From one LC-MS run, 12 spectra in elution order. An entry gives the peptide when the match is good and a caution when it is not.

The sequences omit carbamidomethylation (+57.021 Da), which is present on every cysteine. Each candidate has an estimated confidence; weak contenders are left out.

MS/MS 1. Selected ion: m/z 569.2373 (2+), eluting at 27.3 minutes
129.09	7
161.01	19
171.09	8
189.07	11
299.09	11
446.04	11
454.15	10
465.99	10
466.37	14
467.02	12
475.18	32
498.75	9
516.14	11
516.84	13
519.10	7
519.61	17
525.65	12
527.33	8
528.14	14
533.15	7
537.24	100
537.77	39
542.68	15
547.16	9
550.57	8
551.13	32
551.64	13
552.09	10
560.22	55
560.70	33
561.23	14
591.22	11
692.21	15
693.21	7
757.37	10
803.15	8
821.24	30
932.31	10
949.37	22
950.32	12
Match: STQETHCM[+15.9949]K
Certainty: confident, 99%
Formula: C43H72N14O18S2; Calculated monoisotopic mass: 1136.4590 Da; Explained intensity: 46%; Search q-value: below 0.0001; Species: Mus musculus; Observed mass: 1136.460 Da
Matched peaks:
ion	m/z
parent-H2O++	560.22
y7++	475.18
y6	821.24
y7	949.37
a2	161.01
y5	692.21
y8-H2O++	516.84
y8++	525.65
y7 isotope	950.32
b4	446.04
y4	591.22
b2	189.07
b3-H2O	299.09
y3	454.15
y7-NH3	932.31
b5	547.16
b2-H2O	171.09
y6-H2O	803.15
y1-H2O	129.09
a5	519.10
y5 isotope	693.21

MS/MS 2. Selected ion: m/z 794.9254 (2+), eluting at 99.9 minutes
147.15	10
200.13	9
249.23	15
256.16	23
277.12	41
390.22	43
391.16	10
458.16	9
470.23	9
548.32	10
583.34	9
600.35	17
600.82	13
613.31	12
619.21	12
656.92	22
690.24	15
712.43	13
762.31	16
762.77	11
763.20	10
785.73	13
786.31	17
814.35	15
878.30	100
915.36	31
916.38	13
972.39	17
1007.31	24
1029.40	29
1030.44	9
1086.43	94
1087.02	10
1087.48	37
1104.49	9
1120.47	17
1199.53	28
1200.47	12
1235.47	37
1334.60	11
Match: YLLLGGGPGAAAGSTAGR
Certainty: confident, 99%
Formula: C69H113N21O22; Calculated monoisotopic mass: 1587.8369 Da; Explained intensity: 52%; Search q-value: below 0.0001; Species: Mus musculus; Observed mass: 1587.836 Da
Matched peaks:
ion	m/z
y14	1086.43
b3	390.22
b2	277.12
y11	915.36
y13	1029.40
y15	1199.53
y16++	656.92
y15++	600.35
y12	972.39
y8	690.24
a2	249.23
y11 isotope	916.38
parent-H2O++	785.73
y15 isotope	1200.47
y7	619.21
b3 isotope	391.16
y6	548.32
y13 isotope	1030.44
y11++	458.16

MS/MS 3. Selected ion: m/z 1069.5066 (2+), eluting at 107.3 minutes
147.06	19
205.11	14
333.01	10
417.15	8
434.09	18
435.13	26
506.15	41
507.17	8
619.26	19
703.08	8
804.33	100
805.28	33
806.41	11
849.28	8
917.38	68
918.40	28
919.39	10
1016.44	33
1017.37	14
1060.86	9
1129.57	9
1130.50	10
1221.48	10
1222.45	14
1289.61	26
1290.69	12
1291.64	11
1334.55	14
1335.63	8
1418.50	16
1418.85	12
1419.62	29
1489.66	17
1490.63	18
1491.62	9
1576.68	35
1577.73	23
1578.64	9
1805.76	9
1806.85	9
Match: GM[+15.9949]QTQSAECLVIGQIACQK
Certainty: confident, 99%
Formula: C86H148N26O31S3; Calculated monoisotopic mass: 2136.9966 Da; Explained intensity: 84%; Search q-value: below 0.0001; Species: Mus musculus; Observed mass: 2136.999 Da
Matched peaks:
ion	m/z
y7	804.33
y8	917.38
y4	506.15
y14	1576.68
y9	1016.44
y7 isotope	805.28
y8 isotope	918.40
y11	1289.61
y3	435.13
y14 isotope	1577.73
y5	619.26
y1	147.06
y13 isotope	1490.63
b4	434.09
y13	1489.66
y12	1418.50
y9 isotope	1017.37
b2	205.11
b12	1334.55
y11 isotope	1290.69
b3	333.01
b11	1221.48
y10	1129.57
y16 isotope	1806.85
y16	1805.76
b7-NH3	703.08
y3-H2O or b4-NH3	417.15
b8	849.28
y4 isotope	507.17
b12 isotope	1335.63

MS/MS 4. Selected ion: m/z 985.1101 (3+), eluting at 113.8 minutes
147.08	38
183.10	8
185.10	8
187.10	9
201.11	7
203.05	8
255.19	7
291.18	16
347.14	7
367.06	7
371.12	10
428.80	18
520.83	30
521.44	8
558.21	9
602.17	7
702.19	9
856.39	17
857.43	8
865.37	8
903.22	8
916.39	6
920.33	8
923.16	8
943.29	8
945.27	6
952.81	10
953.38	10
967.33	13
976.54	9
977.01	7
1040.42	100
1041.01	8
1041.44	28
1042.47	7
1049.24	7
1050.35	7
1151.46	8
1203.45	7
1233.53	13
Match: TISIDENM[+15.9949]EPSPTGDFYPSPNSPAAGSR
Certainty: probable, 90%
Formula: C125H189N33O48S; Calculated monoisotopic mass: 2952.3083 Da; Explained intensity: 47%; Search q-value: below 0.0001; Observed mass: 2952.308 Da
Matched peaks:
ion	m/z
y11	1040.42
y11++	520.83
y9++	428.80
y9	856.39
b11	1233.53
y19++	953.38
y6	558.21
a2	187.10
y10	943.29
b8-NH3	903.22
y9 isotope	857.43
b8	920.33
y12++	602.17

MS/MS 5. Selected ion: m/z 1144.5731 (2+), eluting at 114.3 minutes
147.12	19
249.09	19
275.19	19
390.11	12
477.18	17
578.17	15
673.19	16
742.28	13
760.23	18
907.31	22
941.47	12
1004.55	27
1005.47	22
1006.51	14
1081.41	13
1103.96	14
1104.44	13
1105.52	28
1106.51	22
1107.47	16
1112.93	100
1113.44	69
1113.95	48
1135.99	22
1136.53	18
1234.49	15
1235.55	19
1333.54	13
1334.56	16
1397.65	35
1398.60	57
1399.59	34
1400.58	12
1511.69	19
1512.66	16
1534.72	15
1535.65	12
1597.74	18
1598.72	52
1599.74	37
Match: M[+15.9949]TLDTLSIYETPSM[+15.9949]GLLDKK
Certainty: confident, 99%
Formula: C99H166N22O35S2; Calculated monoisotopic mass: 2287.1327 Da; Explained intensity: 29%; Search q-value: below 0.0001; Species: Mus musculus; Observed mass: 2287.132 Da
Matched peaks:
ion	m/z
y12	1397.65
y10	1105.52
y9	1004.55
y10 isotope	1106.51
y2	275.19
y1	147.12
b2	249.09
y14 or b14-H2O	1597.74
parent-NH3++	1136.53
b7-H2O	760.23
b4	477.18
y11	1234.49
b5	578.17
y3	390.11

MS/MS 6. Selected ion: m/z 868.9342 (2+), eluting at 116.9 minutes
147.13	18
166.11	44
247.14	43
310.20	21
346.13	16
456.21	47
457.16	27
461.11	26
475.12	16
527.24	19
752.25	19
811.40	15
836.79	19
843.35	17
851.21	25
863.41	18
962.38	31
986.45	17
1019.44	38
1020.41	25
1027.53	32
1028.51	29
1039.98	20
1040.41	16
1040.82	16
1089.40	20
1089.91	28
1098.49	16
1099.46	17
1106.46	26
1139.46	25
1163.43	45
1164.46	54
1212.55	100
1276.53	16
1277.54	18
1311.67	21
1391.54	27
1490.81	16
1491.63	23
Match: VM[+15.9949]VDLGSGPLTLM[+15.9949]TDR
Certainty: confident, 99%
Formula: C72H125N19O26S2; Calculated monoisotopic mass: 1735.8485 Da; Explained intensity: 33%; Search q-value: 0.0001; Species: Mus musculus; Observed mass: 1735.854 Da
Matched peaks:
ion	m/z
y11	1163.43
b2	247.14
y9	1019.44
y8	962.38
y13	1391.54
b4	461.11
y10	1106.46
y9 isotope	1020.41
y10-NH3	1089.40
y6	752.25
b3	346.13
y14	1490.81
y12	1276.53

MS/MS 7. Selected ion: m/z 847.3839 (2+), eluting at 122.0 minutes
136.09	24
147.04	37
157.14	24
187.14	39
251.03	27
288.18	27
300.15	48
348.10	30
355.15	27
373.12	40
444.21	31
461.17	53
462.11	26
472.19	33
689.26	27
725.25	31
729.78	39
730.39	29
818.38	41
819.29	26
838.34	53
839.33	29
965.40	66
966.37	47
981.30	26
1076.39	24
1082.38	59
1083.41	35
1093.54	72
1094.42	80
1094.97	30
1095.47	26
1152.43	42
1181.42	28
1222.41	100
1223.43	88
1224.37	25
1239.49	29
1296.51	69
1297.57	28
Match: DYSFVTEDNTFEVK
Certainty: probable, 90%
Formula: C76H108N16O28; Calculated monoisotopic mass: 1692.7519 Da; Explained intensity: 20%; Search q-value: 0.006; Species: Mus musculus; Observed mass: 1692.753 Da
Matched peaks:
ion	m/z
y9	1082.38
parent-H2O++	838.34
y1	147.04
y9 isotope	1083.41
b3-H2O	348.10
y10	1181.42
a2	251.03
y8	981.30
imm. Y	136.09

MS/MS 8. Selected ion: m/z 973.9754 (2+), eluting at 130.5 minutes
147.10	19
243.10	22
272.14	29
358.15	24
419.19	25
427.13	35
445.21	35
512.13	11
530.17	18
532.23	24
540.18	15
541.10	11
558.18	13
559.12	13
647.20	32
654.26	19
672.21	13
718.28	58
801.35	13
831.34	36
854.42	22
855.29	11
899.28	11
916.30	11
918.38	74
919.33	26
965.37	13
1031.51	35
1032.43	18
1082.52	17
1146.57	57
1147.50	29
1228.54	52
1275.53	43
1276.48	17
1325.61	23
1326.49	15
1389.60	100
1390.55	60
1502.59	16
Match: IEDSINEDLSLADLM[+15.9949]PR
Certainty: confident, 99%
Formula: C81H135N21O32S; Calculated monoisotopic mass: 1945.9303 Da; Explained intensity: 81%; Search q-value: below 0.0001; Observed mass: 1945.936 Da
Matched peaks:
ion	m/z
y12	1389.60
y8	918.38
y12 isotope	1390.55
y6	718.28
y10	1146.57
y11	1275.53
y7	831.34
y9	1031.51
b4-H2O	427.13
b4	445.21
y5	647.20
y2	272.14
y10 isotope	1147.50
y8 isotope	919.33
y3	419.19
b3	358.15
y4	532.23
b2	243.10
b6-H2O	654.26
a5	530.17
y9 isotope	1032.43
y11 isotope	1276.48
y13	1502.59
b5-H2O	540.18
b6	672.21
b7	801.35
b5	558.18
b8	916.30
b8-NH3	899.28

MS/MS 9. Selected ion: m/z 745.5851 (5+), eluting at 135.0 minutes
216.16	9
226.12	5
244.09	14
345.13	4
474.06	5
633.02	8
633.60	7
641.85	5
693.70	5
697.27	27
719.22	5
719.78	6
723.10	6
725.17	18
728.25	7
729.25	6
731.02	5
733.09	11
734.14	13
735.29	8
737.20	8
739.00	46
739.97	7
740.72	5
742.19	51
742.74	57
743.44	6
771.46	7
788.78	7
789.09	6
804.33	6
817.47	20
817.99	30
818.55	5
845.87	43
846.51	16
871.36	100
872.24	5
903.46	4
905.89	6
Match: NETLDATHLAEFHQIEGVIADHGLTLGHLM[+15.9949]GVLR
Certainty: possible, 60%
Observed mass: 3722.889 Da
Matched peaks:
ion	m/z
b24+++	871.36
parent-H2O^5	742.19
b2	244.09
a2	216.16
b7-NH3	728.25
b14++	804.33
y12++	641.85
b2-H2O	226.12
b3	345.13

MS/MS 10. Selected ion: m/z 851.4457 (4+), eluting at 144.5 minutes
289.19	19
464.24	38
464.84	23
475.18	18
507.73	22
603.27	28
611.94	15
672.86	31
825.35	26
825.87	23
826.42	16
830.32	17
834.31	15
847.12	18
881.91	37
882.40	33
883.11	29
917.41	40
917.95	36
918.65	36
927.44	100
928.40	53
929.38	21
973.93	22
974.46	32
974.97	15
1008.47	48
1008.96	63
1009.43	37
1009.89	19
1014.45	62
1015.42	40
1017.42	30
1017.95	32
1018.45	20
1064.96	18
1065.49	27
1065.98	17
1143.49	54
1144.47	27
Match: VIDLTHDNKDDLQAAIALSLLESPNIQADNR
Certainty: probable, 90%
Formula: C145H240N42O52; Calculated monoisotopic mass: 3401.7427 Da; Explained intensity: 55%; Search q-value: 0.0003; Species: Mus musculus; Observed mass: 3401.754 Da
Matched peaks:
ion	m/z
y8	927.44
y9	1014.45
y10	1143.49
y8 isotope	928.40
y9 isotope	1015.42
b17++	917.41
y8++	464.24
b16++	881.91
b18++	974.46
b19++	1017.95
y5	603.27
y10 isotope	1144.47
b20-NH3++ or b20-H2O++	1065.49
b15++	825.35
y9++	507.73
y2	289.19
parent-H2O++++	847.12
y4	475.18
y7	830.32

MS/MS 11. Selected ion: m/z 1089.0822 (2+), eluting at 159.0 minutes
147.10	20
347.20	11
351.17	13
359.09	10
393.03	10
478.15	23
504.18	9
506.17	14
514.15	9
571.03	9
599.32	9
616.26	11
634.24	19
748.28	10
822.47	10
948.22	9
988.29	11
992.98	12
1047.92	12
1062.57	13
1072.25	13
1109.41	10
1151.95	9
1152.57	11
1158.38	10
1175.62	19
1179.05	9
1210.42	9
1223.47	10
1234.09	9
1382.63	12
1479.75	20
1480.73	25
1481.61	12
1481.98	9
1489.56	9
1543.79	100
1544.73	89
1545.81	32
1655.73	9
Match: FSSALQPGTLLDLLQIEGM[+15.9949]K
Certainty: probable, 90%
Formula: C97H161N23O31S; Calculated monoisotopic mass: 2176.1450 Da; Explained intensity: 50%; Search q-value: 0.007; Species: Mus musculus; Observed mass: 2176.150 Da
Matched peaks:
ion	m/z
y14	1543.79
y14 isotope	1544.73
a5	478.15
y1	147.10
y10	1175.62
b6	634.24
b5	506.17
y3	351.17
y9	1062.57
b6-H2O	616.26
b4	393.03

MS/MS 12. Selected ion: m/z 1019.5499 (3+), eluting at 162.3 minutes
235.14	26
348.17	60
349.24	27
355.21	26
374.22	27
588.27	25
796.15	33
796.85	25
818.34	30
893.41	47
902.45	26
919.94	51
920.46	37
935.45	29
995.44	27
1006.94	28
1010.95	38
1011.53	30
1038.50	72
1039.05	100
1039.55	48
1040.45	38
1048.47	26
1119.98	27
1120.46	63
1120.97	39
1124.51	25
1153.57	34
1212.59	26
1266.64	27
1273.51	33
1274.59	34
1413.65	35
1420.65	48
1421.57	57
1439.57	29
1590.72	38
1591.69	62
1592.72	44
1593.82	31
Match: LVEEYALYPDTVAPLLASILQLQHGM[+15.9949]R
Certainty: possible, 60%
Observed mass: 3055.628 Da
Matched peaks:
ion	m/z
y19++	1039.05
y20++	1120.46
b7	818.34
a11	1266.64
y22++	1212.59
y14++	796.85

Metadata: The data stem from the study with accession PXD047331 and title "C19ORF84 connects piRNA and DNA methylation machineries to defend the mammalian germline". Organism of origin: Mus musculus. The proteins were cleaved with trypsin. The fragmentation method was HCD, and the measurements were made on Orbitrap Fusion Lumos. Low-resolution MS/MS; allow 0.5 m/z on fragment masses.